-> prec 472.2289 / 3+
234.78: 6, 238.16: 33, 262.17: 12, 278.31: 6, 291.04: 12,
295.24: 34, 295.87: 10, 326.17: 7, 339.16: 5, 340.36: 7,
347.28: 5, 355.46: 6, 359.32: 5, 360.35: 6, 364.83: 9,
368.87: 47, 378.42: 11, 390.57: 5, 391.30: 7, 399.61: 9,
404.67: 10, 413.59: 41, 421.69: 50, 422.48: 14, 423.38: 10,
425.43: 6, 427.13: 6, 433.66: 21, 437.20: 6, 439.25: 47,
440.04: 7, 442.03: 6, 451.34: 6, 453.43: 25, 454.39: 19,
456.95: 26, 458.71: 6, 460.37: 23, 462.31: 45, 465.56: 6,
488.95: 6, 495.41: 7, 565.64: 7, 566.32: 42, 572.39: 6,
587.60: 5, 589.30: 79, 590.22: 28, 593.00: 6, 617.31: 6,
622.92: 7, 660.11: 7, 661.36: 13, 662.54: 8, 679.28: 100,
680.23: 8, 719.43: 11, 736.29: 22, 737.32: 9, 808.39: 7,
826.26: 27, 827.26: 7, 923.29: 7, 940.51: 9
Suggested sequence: RS[+79.9663]LEIFNPSSGK
ID confidence: near certain, 99%
Close rivals: none in contention
PTMs: phosphorylation on S2; Molecular formula: C58H96N17O22P; Theoretical neutral mass: 1413.6653 Da; Mass error: -0.3 ppm; Explained intensity: 63%; Cleavages seen: 7 of 11; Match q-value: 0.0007; Neutral mass: 1413.665 Da; Residues the ladder does not order: R1-L3, S10-K12
Peak identities: {"234.78": "b4-H3PO4²⁺", "238.16": "y5²⁺", "291.04": "y3", "295.24": "y6²⁺", "339.16": "b3-H3PO4", "364.83": "b6-H3PO4²⁺", "368.87": "y7²⁺", "378.42": "y4", "404.67": "b6-H2O²⁺", "413.59": "b6²⁺", "421.69": "b7-H3PO4²⁺", "425.43": "y8²⁺", "437.20": "b3", "439.25": "parent-H3PO4³⁺", "566.32": "b4", "589.30": "y6", "590.22": "y6 isotope", "661.36": "b5-H2O", "679.28": "b5", "680.23": "b5 isotope", "736.29": "y7", "737.32": "y7 isotope", "808.39": "b6-H2O", "826.26": "b6", "827.26": "b6 isotope", "940.51": "b7"}

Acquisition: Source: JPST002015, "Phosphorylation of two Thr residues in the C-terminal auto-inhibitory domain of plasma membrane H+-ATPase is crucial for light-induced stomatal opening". The sample was taken from Arabidopsis thaliana. Guard cell protoplasts stopped with TCA; urea lysis, reduction/alkylation, Lys-C/trypsin digestion, phosphopeptide enrichment by HAMMOC (lactic acid-modified titania); nanoLC-MS/MS on C18, LTQ-Orbitrap, DDA top-10. Conditions of this sample: material: guard cell protoplasts; extract: phosphopeptides (HAMMOC enrichment). Digest: trypsin. Instrument for these spectra: LTQ Orbitrap. Low-resolution MS/MS; allow 0.5 m/z on fragment masses.